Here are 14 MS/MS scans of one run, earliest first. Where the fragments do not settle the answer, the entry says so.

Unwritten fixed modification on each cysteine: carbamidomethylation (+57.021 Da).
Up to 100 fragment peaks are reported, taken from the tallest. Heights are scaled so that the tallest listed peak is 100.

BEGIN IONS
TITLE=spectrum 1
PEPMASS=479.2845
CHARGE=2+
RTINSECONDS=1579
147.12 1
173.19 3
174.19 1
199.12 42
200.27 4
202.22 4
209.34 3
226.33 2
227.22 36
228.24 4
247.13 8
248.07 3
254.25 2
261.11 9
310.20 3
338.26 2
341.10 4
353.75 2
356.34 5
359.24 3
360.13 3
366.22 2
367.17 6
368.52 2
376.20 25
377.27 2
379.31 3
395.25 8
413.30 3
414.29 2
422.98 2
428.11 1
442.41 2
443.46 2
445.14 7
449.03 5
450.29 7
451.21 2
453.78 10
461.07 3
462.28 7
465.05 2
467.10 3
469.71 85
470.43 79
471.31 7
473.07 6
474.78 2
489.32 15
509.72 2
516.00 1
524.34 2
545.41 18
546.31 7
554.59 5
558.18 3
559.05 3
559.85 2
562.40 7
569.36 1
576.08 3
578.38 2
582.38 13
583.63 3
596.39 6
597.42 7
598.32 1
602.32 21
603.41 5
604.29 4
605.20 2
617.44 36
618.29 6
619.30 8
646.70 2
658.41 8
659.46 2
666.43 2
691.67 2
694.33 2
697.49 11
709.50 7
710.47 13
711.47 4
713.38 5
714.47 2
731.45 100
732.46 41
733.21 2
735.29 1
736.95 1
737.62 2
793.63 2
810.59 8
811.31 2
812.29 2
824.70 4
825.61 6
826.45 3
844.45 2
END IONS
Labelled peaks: 261.11 (y2); 376.20 (y3); 489.32 (y4); 602.32 (y5); 731.45 (y6); 227.22 (b2); 356.34 (b3); 582.38 (b5); 697.49 (b6); 359.24 (y3-NH3); 713.38 (y6-H2O); 338.26 (b3-H2O); 199.12 (a2); 470.43 (precursor-H2O^2); 377.27 (y3 iso1); 603.41 (y5 iso1); 732.46 (y6 iso1)
Rank 1: LIELIN(+0.98)NK [0.95]
Chemical formula: C43H76N10O14
Precursor mass error: +0.2 ppm
Bonds covered: 5 of 7

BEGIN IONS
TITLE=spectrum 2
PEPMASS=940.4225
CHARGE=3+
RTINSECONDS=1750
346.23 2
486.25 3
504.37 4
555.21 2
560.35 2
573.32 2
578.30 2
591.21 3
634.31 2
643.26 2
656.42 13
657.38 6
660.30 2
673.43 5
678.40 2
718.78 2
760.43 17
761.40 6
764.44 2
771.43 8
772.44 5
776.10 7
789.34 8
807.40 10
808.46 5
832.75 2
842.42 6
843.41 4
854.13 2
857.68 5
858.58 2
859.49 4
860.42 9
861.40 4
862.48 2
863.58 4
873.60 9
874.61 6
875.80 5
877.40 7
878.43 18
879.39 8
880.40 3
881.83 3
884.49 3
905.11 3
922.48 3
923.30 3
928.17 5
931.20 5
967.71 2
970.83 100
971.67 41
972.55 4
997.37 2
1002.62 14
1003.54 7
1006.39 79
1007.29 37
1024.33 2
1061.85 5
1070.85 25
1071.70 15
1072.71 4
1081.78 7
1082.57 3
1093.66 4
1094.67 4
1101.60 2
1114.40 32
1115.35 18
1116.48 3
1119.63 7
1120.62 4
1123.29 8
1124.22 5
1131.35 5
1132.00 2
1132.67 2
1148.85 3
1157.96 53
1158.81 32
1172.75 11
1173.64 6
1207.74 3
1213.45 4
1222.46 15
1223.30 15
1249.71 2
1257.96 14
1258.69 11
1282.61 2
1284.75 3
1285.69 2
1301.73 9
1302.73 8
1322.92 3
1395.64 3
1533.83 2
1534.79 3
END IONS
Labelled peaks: 560.35 (y5); 922.48 (y15^2); 970.83 (y16^2); 1006.39 (y17^2); 1070.85 (y18^2); 1114.40 (y19^2); 1157.96 (y20^2); 1222.46 (y21^2); 1257.96 (y22^2); 504.37 (b5); 591.21 (b6); 678.40 (b7); 807.40 (b8); 878.43 (b9); 486.25 (b5-H2O); 573.32 (b6-H2O); 660.30 (b7-H2O); 789.34 (b8-H2O); 860.42 (b9-H2O); 808.46 (b8 iso1); 861.40 (b9-H2O iso1); 879.39 (b9 iso1)
Rank 1: SSEAESSEAPEYDEHVWLDPQN(+0.98)AVK isolated at M+1 [0.70] or SSEAESSEAPEYDEHVWLDPQ(+0.98)NAVK isolated at M+1 [0.15]

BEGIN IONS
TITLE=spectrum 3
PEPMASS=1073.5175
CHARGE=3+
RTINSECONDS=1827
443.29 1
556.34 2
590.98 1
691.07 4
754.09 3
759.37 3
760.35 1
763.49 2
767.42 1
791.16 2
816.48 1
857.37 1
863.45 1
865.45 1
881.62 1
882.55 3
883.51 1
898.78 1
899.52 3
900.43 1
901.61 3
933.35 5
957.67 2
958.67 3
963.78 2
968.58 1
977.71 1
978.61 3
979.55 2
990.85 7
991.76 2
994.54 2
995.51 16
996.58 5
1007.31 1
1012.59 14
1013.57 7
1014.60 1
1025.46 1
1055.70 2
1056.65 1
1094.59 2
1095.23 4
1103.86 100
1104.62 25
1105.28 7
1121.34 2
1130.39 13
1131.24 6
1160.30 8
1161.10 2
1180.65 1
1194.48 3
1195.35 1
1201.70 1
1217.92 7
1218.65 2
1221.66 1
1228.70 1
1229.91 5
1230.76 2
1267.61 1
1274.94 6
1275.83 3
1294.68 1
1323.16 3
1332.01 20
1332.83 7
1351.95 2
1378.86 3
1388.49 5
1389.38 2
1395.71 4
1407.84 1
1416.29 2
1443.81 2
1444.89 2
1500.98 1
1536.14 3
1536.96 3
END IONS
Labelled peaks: 978.61 (y9); 691.07 (y13^2); 933.35 (y18^2); 990.85 (y19^2); 1103.86 (y21^2); 1160.30 (y22^2); 1217.92 (y23^2); 1274.94 (y24^2); 1332.01 (y25^2); 1388.49 (y26^2); 899.52 (b8); 1012.59 (b9); 1094.59 (y21-H2O^2); 995.51 (b9-NH3); 900.43 (b8 iso1); 979.55 (y9 iso1); 996.58 (b9-NH3 iso1); 1013.57 (b9 iso1)
Rank 1: AEELINNDIPEN(+0.98)GNITVTVSDSKPEGFDAK isolated at M+1 [0.60] or AEELINNDIPENGN(+0.98)ITVTVSDSKPEGFDAK isolated at M+1 [0.20]

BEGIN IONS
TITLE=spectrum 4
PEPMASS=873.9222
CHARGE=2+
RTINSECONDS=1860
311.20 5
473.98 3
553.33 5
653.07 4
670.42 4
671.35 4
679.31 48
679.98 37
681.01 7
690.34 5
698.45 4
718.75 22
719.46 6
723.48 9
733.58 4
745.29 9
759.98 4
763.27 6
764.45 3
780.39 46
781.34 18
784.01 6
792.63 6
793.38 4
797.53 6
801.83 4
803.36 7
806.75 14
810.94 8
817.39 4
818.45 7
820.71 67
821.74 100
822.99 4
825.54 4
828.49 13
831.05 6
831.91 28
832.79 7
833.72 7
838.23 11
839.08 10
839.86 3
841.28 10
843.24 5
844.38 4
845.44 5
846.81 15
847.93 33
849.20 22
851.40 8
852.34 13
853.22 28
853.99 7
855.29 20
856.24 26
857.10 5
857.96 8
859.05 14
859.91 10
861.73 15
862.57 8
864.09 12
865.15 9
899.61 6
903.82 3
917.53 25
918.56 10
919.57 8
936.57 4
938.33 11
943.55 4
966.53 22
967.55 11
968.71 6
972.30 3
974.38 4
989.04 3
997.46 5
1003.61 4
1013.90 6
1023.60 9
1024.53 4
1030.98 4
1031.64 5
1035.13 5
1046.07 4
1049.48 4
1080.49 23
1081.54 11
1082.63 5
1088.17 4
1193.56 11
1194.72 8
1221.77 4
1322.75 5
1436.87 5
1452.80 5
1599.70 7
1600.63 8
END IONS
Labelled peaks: 723.48 (y6); 780.39 (y7); 917.53 (y8); 1080.49 (y9); 1193.56 (y10); 1322.75 (y11); 311.20 (b2); 553.33 (b4); 966.53 (b7); 1023.60 (b8); 1452.80 (b12); 1599.70 (b13); 763.27 (y7-NH3); 764.45 (y7-NH3 iso1); 781.34 (y7 iso1); 918.56 (y8 iso1); 967.55 (b7 iso1); 1024.53 (b8 iso1); 1081.54 (y9 iso1); 1194.72 (y10 iso1); 1600.63 (b13 iso1)
Rank 1: YFLELYHGPTCAFK isolated at M+1 [0.99]
Chemical formula: C84H116N18O21S
Bonds covered: 9 of 13

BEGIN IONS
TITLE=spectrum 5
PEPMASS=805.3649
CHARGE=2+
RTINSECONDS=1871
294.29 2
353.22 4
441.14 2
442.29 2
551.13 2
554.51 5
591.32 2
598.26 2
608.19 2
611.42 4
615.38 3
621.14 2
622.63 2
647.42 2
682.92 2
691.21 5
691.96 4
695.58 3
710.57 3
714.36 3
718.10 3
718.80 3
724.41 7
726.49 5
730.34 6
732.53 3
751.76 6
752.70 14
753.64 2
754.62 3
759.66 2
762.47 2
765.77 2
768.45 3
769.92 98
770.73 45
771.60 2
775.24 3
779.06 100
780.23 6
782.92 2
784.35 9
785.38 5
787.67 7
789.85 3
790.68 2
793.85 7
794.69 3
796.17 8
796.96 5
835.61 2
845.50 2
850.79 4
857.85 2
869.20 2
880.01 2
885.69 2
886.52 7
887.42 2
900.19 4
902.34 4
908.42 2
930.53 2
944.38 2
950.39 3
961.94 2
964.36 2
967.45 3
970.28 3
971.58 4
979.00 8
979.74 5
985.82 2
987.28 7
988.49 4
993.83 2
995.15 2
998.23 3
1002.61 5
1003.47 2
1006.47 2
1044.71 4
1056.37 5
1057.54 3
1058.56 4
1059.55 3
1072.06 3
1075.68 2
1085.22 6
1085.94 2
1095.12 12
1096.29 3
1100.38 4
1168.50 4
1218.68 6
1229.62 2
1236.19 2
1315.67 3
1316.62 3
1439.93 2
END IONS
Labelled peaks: 294.29 (y2); 554.51 (y4); 611.42 (y5); 726.49 (y6); 886.52 (y7); 1058.56 (y9); 1218.68 (y10); 1168.50 (b11); 1315.67 (b12); 887.42 (y7 iso1); 1059.55 (y9 iso1); 1316.62 (b12 iso1)
Rank 1: GVAYCATCDGLFFK isolated at M+1 [0.90]
Chemical formula: C72H105N17O21S2
Bonds covered: 8 of 13

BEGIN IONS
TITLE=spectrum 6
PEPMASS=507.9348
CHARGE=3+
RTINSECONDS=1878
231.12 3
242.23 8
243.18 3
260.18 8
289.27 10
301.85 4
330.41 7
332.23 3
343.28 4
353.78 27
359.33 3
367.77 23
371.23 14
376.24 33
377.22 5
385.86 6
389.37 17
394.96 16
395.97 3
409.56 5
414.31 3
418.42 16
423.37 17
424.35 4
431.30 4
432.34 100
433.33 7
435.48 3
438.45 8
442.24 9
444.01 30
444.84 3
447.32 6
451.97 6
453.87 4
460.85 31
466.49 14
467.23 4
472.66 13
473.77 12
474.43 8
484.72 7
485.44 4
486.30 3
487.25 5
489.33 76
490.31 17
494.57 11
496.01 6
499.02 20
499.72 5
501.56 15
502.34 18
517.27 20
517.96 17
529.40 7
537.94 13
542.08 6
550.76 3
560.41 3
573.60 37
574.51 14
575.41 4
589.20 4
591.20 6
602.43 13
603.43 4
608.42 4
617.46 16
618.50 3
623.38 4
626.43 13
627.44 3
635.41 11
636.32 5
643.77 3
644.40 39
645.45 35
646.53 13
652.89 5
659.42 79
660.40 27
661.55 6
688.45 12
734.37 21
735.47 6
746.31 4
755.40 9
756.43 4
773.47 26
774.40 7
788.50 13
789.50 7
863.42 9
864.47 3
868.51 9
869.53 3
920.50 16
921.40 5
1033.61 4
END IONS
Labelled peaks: 289.27 (y3); 376.24 (y4); 489.33 (y5); 602.43 (y6); 659.42 (y7); 330.41 (y7^2); 788.50 (y8); 394.96 (y8^2); 444.01 (y9^2); 635.41 (b6); 734.37 (b7); 367.77 (b7^2); 863.42 (b8); 432.34 (b8^2); 920.50 (b9); 460.85 (b9^2); 1033.61 (b10); 517.27 (b10^2); 573.60 (b11^2); 617.46 (b12^2); 652.89 (b13^2); 688.45 (b14^2); 423.37 (b8-H2O^2 or b4); 377.22 (y4 iso1); 490.31 (y5 iso1); 603.43 (y6 iso1); 636.32 (b6 iso1); 660.40 (y7 iso1); 735.47 (b7 iso1); 789.50 (y8 iso1); 864.47 (b8 iso1); 921.40 (b9 iso1)
Rank 1: N(+0.98)GHIPDVEGIISAAK [0.95]
Chemical formula: C66H108N18O23
Precursor mass error: -0.6 ppm
Bonds covered: 9 of 14

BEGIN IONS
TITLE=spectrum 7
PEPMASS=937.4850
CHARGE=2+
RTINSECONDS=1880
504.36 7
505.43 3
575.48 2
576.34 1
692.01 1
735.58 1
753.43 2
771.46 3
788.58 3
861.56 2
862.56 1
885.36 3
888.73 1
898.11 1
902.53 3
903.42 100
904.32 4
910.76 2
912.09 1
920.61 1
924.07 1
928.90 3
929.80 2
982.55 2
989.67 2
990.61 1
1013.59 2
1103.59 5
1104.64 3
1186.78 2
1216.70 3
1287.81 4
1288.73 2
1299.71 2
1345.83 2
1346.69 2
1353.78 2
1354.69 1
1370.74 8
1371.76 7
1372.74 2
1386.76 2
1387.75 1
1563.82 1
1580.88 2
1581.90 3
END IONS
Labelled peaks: 504.36 (y4); 575.48 (y5); 861.56 (y8); 1103.59 (y10); 1216.70 (y11); 1287.81 (y12); 771.46 (b8); 1013.59 (b10); 1299.71 (b13); 1370.74 (b14); 1580.88 (b16); 753.43 (b8-H2O); 505.43 (y4 iso1); 862.56 (y8 iso1); 1104.64 (y10 iso1); 1288.73 (y12 iso1); 1371.76 (b14 iso1); 1581.90 (b16 iso1)
Rank 1: DASTIVAINQN(+0.98)GNAPIFK [0.80] or DASTIVAINQNGN(+0.98)APIFK [0.15]

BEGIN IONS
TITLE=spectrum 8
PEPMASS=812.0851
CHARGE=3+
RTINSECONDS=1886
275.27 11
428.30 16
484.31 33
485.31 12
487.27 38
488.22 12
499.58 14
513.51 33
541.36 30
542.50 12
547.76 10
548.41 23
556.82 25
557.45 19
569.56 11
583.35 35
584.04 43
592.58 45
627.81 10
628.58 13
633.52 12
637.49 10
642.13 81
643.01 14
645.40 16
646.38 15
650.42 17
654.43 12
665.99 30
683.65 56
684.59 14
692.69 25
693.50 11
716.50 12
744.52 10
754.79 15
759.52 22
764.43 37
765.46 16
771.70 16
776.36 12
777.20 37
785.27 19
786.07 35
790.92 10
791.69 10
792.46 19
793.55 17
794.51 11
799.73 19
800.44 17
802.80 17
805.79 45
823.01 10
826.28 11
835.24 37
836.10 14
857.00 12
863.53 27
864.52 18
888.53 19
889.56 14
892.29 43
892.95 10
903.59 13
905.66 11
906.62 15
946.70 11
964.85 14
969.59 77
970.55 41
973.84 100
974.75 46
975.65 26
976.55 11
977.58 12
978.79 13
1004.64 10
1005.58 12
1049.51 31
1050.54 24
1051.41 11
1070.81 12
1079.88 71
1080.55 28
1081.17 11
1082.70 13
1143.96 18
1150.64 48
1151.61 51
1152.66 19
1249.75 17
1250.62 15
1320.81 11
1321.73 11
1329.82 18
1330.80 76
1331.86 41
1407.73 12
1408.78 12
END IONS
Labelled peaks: 275.27 (y2); 487.27 (y4); 650.42 (y5); 764.43 (y6); 863.53 (y7); 1049.51 (y8); 1150.64 (y9); 1249.75 (y10); 1320.81 (y11); 1407.73 (y12); 484.31 (b4); 744.52 (b6); 888.53 (b8); 513.51 (b9^2); 556.82 (b10^2); 592.58 (b11^2); 642.13 (b12^2); 692.69 (b13^2); 835.24 (b15^2); 892.29 (b16^2); 973.84 (b17^2); 1079.88 (b19^2); 583.35 (b11-H2O^2); 716.50 (a6); 805.79 (precursor-H2O^3); 485.31 (b4 iso1); 488.22 (y4 iso1); 765.46 (y6 iso1); 864.52 (y7 iso1); 889.56 (b8 iso1); 1050.54 (y8 iso1); 1250.62 (y10 iso1); 1321.73 (y11 iso1); 1408.78 (y12 iso1)
Rank 1: RVIDFLSGHSAVTWVNYPDQK isolated at M+2 [0.98]
Chemical formula: C111H166N30O32
Bonds covered: 13 of 20

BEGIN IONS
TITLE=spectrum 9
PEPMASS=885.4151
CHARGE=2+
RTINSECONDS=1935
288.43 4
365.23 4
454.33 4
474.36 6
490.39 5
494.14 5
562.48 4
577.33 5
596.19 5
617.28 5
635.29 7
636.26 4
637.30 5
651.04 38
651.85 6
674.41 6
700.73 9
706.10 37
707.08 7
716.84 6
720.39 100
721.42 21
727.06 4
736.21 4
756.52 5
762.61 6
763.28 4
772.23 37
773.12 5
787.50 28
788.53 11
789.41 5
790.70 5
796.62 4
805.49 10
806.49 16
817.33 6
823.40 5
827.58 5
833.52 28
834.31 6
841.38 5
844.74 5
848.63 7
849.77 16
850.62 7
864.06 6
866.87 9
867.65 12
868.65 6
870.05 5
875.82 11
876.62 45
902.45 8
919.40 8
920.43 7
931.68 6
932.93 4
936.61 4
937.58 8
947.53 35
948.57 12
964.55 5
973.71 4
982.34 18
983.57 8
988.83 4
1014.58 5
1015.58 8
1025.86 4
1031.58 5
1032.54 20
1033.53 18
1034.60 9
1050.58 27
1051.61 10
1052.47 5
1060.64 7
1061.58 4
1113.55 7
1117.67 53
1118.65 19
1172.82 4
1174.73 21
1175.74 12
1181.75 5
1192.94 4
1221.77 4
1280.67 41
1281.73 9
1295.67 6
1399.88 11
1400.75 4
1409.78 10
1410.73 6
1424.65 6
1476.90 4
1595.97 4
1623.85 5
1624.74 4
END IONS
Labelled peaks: 365.23 (y3); 720.39 (y6); 833.52 (y7); 947.53 (y8); 474.36 (y8^2); 1060.64 (y9); 1117.67 (y10); 1280.67 (y11); 1409.78 (y12); 823.40 (b8); 937.58 (b9); 1050.58 (b10); 1623.85 (b15); 635.29 (b6-H2O); 805.49 (b8-H2O); 919.40 (b9-H2O); 1032.54 (b10-H2O); 806.49 (y14^2 or b8-NH3); 876.62 (precursor-H2O^2); 721.42 (y6 iso1); 948.57 (y8 iso1); 1051.61 (b10 iso1); 1061.58 (y9 iso1); 1118.65 (y10 iso1); 1281.73 (y11 iso1); 1410.73 (y12 iso1); 1624.74 (b15 iso1)
Rank 1: TGN(+0.98)SEYGLNLPEEAFK [0.95]
Chemical formula: C78H116N18O29
Precursor mass error: +0.0 ppm
Bonds covered: 9 of 15

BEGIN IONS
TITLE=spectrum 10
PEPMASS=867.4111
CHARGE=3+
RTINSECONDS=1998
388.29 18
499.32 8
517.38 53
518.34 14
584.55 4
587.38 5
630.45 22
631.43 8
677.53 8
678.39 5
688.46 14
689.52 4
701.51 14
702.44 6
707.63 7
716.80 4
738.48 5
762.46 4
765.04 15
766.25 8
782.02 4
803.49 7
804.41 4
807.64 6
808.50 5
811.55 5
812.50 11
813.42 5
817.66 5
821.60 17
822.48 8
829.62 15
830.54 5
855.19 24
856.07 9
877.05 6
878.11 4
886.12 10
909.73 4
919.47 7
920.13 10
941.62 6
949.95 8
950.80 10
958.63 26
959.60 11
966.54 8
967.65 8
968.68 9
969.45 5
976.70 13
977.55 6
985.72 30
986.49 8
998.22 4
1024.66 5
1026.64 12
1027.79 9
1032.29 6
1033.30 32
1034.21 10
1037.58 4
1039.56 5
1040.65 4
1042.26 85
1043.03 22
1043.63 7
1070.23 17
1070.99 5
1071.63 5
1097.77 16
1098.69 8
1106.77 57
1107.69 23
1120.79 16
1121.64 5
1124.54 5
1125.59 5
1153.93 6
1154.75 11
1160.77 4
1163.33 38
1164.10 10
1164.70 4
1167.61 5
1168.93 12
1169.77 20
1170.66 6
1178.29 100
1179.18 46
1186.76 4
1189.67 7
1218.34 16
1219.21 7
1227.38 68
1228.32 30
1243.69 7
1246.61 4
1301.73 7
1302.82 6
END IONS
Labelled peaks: 388.29 (y3); 517.38 (y4); 630.45 (y5); 701.51 (y6); 829.62 (y7); 958.63 (y8); 1071.63 (y9); 1186.76 (y10); 1301.73 (y11); 1124.54 (y20^2); 1243.69 (y22^2); 1039.56 (b10); 1167.61 (b11); 765.04 (b14^2); 821.60 (b15^2); 886.12 (b16^2); 949.95 (b17^2); 985.72 (b18^2); 1042.26 (b19^2); 1106.77 (b20^2); 1163.33 (b21^2); 1227.38 (b22^2); 499.32 (y4-H2O); 811.55 (y7-H2O); 976.70 (b18-H2O^2); 1033.30 (b19-H2O^2); 1097.77 (b20-H2O^2); 1218.34 (b22-H2O^2); 812.50 (y7-NH3 or b15-H2O^2); 518.34 (y4 iso1); 631.43 (y5 iso1); 702.44 (y6 iso1); 830.54 (y7 iso1); 959.60 (y8 iso1); 1302.82 (y11 iso1)
Rank 1: LTHDEGLSDAQMDDIEQALEIQK isolated at M+1 [0.99]
Chemical formula: C108H175N29O43S
Bonds covered: 15 of 22

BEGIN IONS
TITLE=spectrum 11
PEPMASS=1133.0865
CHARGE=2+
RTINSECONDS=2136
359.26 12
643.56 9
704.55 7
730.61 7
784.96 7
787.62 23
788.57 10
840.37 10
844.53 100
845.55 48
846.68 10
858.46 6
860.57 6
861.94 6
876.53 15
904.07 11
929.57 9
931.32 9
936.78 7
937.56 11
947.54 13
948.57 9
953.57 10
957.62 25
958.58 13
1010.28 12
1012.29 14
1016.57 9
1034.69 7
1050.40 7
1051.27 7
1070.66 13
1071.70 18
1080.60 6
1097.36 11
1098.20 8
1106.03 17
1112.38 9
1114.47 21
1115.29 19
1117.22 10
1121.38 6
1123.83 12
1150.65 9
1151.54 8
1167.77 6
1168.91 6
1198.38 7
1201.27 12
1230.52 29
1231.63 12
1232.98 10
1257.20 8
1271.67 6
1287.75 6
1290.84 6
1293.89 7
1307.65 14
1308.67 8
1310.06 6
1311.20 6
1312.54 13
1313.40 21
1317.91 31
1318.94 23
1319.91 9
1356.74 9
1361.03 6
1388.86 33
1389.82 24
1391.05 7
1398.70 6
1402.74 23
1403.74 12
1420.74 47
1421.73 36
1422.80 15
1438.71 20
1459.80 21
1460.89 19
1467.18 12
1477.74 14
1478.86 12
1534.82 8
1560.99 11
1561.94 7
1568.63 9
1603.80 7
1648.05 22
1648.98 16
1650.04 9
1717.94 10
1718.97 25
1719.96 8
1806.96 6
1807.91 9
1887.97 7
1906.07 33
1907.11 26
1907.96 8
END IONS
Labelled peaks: 359.26 (y3); 643.56 (y6); 730.61 (y7); 787.62 (y8); 844.53 (y9); 957.62 (y10); 1070.66 (y11); 1230.52 (y12); 1317.91 (y13); 1388.86 (y14); 1560.99 (y16); 1648.05 (y17); 1012.29 (y20^2); 704.55 (b7); 876.53 (b9); 947.54 (b10); 1034.69 (b11); 1307.65 (b13); 1420.74 (b14); 1477.74 (b15); 1534.82 (b16); 1806.96 (b19); 1906.07 (b20); 858.46 (b9-H2O); 929.57 (b10-H2O); 1016.57 (b11-H2O); 1402.74 (b14-H2O); 1603.80 (b17-H2O); 1717.94 (b18-H2O); 1718.97 (b18-NH3); 1887.97 (b20-H2O); 1459.80 (y15 or b15-H2O); 1123.83 (precursor-H2O^2); 788.57 (y8 iso1); 845.55 (y9 iso1); 948.57 (b10 iso1); 958.58 (y10 iso1); 1231.63 (y12 iso1); 1308.67 (b13 iso1); 1318.94 (y13 iso1); 1389.82 (y14 iso1); 1403.74 (b14-H2O iso1); 1421.73 (b14 iso1); 1478.86 (b15 iso1); 1561.94 (y16 iso1); 1648.98 (y17 iso1); 1719.96 (b18-NH3 iso1); 1907.11 (b20 iso1)
Rank 1: GIAM(+15.99)EVSTAASCLIGGSNAVIVK isolated at M+1 [0.99]
Chemical formula: C95H166N26O33S2
Bonds covered: 14 of 22

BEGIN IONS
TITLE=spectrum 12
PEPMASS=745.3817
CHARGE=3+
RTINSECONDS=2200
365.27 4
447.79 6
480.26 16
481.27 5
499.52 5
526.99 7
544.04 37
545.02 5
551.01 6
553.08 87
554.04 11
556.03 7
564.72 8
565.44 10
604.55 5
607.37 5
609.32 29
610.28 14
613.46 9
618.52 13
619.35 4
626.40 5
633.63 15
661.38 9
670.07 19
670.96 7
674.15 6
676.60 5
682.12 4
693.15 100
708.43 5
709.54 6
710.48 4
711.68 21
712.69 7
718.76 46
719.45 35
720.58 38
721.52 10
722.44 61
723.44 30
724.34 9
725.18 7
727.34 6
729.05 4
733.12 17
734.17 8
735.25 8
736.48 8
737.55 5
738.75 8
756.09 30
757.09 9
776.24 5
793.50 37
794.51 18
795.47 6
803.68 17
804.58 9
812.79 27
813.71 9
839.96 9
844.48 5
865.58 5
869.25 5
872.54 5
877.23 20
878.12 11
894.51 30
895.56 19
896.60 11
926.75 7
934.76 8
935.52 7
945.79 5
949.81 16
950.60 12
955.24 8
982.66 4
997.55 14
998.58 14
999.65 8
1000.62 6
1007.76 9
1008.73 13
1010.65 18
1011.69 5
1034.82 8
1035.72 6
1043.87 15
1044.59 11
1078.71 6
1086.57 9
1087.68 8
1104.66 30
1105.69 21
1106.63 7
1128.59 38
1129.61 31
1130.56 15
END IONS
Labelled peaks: 365.27 (y3); 480.26 (y4); 609.32 (y5); 722.44 (y6); 793.50 (y7); 894.51 (y8); 1104.66 (y10); 553.08 (y10^2); 618.52 (y11^2); 607.37 (b5); 997.55 (b8); 1128.59 (b9); 613.46 (b10^2); 670.07 (b11^2); 720.58 (b12^2); 756.09 (b13^2); 877.23 (b15^2); 481.27 (y4 iso1); 610.28 (y5 iso1); 723.44 (y6 iso1); 794.51 (y7 iso1); 895.56 (y8 iso1); 1105.69 (y10 iso1); 1129.61 (b9 iso1)
Rank 1: KLTYTQFDMPLTAIEDFAK isolated at M+2 [0.99]
Chemical formula: C103H158N22O31S
Bonds covered: 10 of 18

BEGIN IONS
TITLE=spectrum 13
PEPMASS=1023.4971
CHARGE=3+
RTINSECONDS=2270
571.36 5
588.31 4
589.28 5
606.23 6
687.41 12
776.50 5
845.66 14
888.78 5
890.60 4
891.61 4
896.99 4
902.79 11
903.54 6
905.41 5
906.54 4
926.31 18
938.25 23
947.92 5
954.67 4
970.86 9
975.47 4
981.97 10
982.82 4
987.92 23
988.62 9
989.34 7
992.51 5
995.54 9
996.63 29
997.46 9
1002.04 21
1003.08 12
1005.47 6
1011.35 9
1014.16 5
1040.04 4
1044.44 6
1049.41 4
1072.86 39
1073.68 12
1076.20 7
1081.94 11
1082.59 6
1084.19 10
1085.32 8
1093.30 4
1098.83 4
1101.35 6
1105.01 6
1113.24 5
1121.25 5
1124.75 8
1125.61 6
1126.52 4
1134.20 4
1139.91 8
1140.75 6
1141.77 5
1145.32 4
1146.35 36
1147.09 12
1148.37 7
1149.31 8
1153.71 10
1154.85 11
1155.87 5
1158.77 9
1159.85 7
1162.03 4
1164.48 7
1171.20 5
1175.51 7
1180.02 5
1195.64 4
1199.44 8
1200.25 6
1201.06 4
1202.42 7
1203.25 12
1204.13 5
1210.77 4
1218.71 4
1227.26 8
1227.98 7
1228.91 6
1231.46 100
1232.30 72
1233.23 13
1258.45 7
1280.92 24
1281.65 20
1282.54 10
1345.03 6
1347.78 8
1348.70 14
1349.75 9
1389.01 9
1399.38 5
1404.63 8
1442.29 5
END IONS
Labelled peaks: 687.41 (y12^2); 902.79 (y16^2); 938.25 (y17^2); 987.92 (y18^2); 1072.86 (y20^2); 1146.35 (y21^2); 1203.25 (y22^2); 1231.46 (y23^2); 1389.01 (y26^2); 926.31 (y26^3); 606.23 (b6); 776.50 (b8); 1404.63 (b27^2)
Rank 1: SGFSQVGLM(+15.99)GLVACQ(+0.98)AAYAHGAEWLDALK isolated at M+1 [0.90]
Chemical formula: C136H207N35O42S2
Bonds covered: 10 of 28

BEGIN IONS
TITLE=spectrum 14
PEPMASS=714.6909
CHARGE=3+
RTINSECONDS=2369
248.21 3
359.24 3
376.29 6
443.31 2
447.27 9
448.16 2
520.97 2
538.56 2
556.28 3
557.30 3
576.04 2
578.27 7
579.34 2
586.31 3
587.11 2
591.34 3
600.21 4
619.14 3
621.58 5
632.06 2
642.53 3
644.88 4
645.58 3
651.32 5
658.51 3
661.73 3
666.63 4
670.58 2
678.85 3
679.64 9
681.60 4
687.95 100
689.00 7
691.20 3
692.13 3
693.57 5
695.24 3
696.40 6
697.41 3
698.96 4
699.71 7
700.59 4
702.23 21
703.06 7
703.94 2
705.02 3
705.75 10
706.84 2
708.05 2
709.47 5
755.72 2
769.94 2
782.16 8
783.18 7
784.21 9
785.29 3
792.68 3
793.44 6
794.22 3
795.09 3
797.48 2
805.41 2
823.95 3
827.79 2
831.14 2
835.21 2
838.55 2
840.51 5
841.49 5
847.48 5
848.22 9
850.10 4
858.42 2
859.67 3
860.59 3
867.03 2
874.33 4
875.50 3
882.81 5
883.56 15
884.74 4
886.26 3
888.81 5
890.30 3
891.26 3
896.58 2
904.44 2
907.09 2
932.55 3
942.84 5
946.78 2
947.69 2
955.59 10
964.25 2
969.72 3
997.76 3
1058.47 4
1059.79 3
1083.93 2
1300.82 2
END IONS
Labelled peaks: 248.21 (y2); 376.29 (y3); 447.27 (y4); 578.27 (y5); 443.31 (b4); 556.28 (b5); 858.42 (b8); 1058.47 (b10); 1300.82 (b12); 782.16 (b14^2); 784.21 (y14-H2O^2 or y14-NH3^2); 448.16 (y4 iso1); 579.34 (y5 iso1)
Rank 1: ITEVLGNMTVLEMMMAQTK isolated at M+2 [0.99]
Chemical formula: C90H158N22O29S4
Bonds covered: 9 of 18

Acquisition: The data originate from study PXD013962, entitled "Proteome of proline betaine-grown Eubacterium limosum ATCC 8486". Species sampled: Eubacterium limosum. The sample: strain: ATCC 8486; material: cells; medium: defined medium with 50 mM proline betaine; treatment: growth substrate proline betaine. Digestion: trypsin. Data acquired on Orbitrap Fusion. Fragments were measured at unit resolution, so match them within 0.5 m/z.